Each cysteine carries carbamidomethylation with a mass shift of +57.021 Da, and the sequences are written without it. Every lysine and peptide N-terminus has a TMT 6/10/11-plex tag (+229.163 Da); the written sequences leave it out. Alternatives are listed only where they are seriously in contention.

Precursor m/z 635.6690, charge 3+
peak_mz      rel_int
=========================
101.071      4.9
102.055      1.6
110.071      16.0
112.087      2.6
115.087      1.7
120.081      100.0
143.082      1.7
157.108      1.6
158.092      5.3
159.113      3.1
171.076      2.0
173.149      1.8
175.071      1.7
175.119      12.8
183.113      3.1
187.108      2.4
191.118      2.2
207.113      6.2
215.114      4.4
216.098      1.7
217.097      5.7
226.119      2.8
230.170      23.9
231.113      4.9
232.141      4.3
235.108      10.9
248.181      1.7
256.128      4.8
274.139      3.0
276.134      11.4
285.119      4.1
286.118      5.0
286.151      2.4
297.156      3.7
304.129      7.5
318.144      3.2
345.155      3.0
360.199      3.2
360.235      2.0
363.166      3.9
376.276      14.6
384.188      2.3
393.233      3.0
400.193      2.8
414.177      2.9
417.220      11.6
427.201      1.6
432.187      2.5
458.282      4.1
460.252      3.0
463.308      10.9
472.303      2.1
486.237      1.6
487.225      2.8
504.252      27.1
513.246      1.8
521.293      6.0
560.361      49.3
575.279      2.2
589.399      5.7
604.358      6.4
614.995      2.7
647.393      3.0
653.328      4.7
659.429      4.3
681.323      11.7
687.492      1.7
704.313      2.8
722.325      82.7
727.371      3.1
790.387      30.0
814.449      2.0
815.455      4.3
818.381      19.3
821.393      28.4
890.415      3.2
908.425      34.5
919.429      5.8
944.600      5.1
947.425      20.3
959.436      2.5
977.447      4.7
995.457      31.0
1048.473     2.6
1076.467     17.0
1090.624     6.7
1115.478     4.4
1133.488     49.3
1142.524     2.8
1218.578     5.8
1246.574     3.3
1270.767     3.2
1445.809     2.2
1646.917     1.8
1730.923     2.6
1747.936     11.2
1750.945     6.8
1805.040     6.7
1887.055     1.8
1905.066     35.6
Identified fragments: 376.276 (y1 +K) | 463.308 (y2 +S) | 560.361 (y3 +P) | 659.429 (y4 +V) | 393.233 (b1 +Y) | 521.293 (b2 +Q) | 681.323 (b3 +C) | 818.381 (b4 +H) | 947.425 (b5 +E) | 1076.467 (b6 +E) | 1133.488 (b7 +G) | 1246.574 (b8 +L) | 1115.478 (b7-H2O) | 653.328 (a3) | 790.387 (a4) | 919.429 (a5) | 1048.473 (a6) | 1218.578 (a8) | 101.071 (Imm-Q) | 102.055 (Imm-E) | 110.071 (Imm-H) | 230.170 (whole tag)
Interpretation: YQCHEEGLVPSK
Estimated confidence: 99%
Modified residues: only the fixed ones; Calculated mass: 1903.9868 Da; Precursor mass error: -0.8 ppm; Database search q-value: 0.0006; From protein: Laminin subunit beta-2 (LAMB2, P55268); Residues: 747-758; Organism: Homo sapiens

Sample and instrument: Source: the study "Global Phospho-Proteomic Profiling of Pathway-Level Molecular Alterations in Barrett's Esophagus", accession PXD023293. Biological source: Homo sapiens. Sample conditions: material: esophageal biopsy; multiplexed: Barrett's esophagus, paired adjacent normal and non-Barrett's control biopsies. Digest: trypsin. Note that the instrument was Q Exactive HF-X. Fragments with a clear isotope pattern were recalculated as singly charged ions.